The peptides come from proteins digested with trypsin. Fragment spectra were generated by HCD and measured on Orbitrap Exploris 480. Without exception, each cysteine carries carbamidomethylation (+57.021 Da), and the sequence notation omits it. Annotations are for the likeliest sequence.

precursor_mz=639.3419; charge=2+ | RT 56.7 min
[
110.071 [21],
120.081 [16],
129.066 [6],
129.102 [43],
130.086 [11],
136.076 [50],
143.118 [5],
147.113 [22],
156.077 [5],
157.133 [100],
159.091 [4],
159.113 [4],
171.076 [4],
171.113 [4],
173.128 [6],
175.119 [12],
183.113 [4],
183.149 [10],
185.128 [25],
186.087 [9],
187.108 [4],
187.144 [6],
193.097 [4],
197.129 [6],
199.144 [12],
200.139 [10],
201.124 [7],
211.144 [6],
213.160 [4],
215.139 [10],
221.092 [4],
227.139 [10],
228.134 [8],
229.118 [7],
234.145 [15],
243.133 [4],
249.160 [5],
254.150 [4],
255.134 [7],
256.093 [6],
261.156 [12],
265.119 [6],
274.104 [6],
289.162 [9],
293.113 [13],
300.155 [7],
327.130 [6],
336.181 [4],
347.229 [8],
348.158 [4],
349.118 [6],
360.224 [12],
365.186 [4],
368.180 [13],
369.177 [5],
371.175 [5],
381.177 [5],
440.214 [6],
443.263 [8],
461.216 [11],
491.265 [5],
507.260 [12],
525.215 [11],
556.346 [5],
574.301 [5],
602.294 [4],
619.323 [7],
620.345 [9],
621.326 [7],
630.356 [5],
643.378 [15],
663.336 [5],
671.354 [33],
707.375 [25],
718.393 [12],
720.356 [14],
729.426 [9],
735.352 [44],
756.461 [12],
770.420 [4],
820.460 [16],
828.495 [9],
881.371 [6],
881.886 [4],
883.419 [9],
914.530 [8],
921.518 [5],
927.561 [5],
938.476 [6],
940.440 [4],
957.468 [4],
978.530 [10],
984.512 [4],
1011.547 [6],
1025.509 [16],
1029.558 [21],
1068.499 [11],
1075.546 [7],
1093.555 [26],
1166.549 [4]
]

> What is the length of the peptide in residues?
The peptide is 13 residues long.

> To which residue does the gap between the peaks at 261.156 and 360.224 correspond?
The spacing of 99.068 matches valine (V), whose residue mass is 99.068.

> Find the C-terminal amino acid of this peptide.
K (lysine).

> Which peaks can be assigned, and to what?
157.13 → a2
129.10 → y1-H2O
1093.56 → y11
707.38 → y7
185.13 → b2
147.11 → y1
1029.56 → y11-CH4SO
820.46 → y8
643.38 → y7-CH4SO
507.26 → y5
261.16 → y3
756.46 → y8-CH4SO
360.22 → y4
130.09 → y1-NH3
978.53 → y10
620.35 → y6
443.26 → y5-CH4SO
914.53 → y10-CH4SO
1075.55 → y11-H2O
300.16 → b3
256.09 → int DGT-H2O
274.10 → int DGT
440.21 → b5-H2O
556.35 → y6-CH4SO
187.11 → y2-NH3
348.16 → int SIM[Oxidation]

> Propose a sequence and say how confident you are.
{"AIDGTLSIM[Oxidation]VGGK": 0.99}
Looks chimeric with: KYEELGYGQLPICM[Oxidation]AK (3+), giving y3 365.19, y4 525.22, b5 663.34, b6 720.36, y6 735.35, b7 883.42, b8 940.44, b9 1068.50